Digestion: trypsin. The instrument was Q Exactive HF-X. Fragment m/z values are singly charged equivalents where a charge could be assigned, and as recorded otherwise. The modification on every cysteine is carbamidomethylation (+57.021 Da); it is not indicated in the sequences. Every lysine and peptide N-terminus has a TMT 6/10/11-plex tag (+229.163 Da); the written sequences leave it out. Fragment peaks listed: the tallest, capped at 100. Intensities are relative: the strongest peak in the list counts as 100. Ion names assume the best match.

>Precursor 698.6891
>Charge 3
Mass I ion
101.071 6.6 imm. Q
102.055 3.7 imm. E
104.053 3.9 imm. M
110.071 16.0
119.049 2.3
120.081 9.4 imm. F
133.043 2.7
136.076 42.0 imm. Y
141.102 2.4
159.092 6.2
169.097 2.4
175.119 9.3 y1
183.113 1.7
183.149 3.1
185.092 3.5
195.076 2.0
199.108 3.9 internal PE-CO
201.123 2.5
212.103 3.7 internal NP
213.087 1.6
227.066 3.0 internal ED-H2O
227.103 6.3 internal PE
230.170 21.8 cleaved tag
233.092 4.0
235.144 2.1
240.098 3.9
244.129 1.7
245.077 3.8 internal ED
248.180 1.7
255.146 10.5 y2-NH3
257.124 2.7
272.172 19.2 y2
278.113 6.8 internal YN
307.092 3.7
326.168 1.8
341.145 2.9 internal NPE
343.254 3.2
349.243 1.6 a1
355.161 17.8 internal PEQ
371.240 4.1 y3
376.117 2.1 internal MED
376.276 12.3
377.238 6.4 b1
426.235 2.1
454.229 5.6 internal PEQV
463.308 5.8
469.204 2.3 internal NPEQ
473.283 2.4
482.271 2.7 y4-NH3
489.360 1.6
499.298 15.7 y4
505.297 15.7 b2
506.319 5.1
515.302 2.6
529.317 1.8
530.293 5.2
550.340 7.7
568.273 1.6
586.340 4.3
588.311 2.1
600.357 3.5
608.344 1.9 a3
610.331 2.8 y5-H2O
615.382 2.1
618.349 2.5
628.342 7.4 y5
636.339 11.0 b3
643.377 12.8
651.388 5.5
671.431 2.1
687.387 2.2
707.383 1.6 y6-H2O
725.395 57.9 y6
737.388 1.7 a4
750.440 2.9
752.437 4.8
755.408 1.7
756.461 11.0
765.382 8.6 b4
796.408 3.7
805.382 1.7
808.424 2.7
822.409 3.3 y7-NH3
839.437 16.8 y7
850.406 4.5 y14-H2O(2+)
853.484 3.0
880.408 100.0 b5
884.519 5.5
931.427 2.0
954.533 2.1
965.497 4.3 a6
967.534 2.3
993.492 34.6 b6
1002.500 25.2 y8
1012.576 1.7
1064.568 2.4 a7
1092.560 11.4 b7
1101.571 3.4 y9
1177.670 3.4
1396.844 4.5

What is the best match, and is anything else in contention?
FQMEDLVYNPEQVPR
Estimated confidence: confident, 99%

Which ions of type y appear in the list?
y1, y2, y3, y4, y5, y6, y7, y8 and y9.